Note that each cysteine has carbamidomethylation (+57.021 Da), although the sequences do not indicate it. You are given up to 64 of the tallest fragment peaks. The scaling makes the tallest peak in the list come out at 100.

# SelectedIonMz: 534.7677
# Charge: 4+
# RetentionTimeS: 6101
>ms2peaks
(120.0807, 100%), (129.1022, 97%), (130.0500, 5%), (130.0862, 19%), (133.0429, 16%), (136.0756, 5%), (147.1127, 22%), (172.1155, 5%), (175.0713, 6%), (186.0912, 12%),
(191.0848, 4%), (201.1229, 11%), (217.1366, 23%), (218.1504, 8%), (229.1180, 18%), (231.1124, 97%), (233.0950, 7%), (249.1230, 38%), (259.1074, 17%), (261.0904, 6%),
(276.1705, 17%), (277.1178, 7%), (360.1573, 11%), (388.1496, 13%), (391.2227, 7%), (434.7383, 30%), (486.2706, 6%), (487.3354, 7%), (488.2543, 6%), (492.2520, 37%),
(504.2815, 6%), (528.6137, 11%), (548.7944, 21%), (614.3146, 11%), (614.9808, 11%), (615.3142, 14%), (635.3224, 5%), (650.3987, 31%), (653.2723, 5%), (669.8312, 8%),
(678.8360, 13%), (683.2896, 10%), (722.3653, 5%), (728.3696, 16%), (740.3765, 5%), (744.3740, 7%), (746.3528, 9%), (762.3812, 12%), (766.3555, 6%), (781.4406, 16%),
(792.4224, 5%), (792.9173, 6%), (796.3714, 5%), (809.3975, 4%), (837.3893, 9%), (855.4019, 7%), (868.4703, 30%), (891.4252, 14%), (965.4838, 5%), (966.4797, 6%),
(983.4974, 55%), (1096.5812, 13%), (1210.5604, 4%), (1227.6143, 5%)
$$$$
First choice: EFEFKVEMIDSMYRLAK
Estimated confidence: firm, 99%
Elemental formula: C97H150N22O28S2; Calculated monoisotopic mass: 2135.0431 Da; Intensity explained: 73%; Cleavages seen: 13 of 16; Precursor neutral mass: 2135.042 Da
Ions assigned: 147.1127: y1 +K, 218.1504: y2 +A, 487.3354: y4 +RL, 650.3987: y5 +Y, 781.4406: y6 +M, 391.2227: y6(2+), 868.4703: y7 +S, 434.7383: y7(2+), 983.4974: y8 +D, 492.2520: y8(2+), 1096.5812: y9 +I, 548.7944: y9(2+), 1227.6143: y10 +M, 614.3146: y10(2+), 678.8360: y11(2+) +E, 728.3696: y12(2+) +V, 792.4224: y13(2+) +K, 528.6137: y13(3+), 277.1178: b2 +EF, 129.1022: y1-H2O, 130.0862: y1-NH3, 201.1229: y2-NH3, 965.4838: y8-H2O, 966.4797: y8-NH3, 669.8312: y11-H2O(2+), 259.1074: b2-H2O, 388.1496: b3-H2O, 762.3812: b6-H2O, 891.4252: b7-H2O, 249.1230: a2, 229.1180: int. VE, 233.0950: int. EM-CO, 261.0904: int. EM, 276.1705: int. FK, 360.1573: int. VEM, 488.2543: int. KVEM, 504.2815: int. EFKV, 120.0807: F immonium, 136.0756: Y immonium, 792.9173: y13(2+)+i

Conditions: Sample organism: Trichoplusia ni. Sample details: strain: High Five cells; material: purified recombinant human UBR4/KCMF1/CALM1 complex with copurified insect proteins; extract: HisTrap affinity and size-exclusion purification. The digesting enzyme was trypsin. Recorded with HCD fragmentation (instrument: Orbitrap Exploris 480).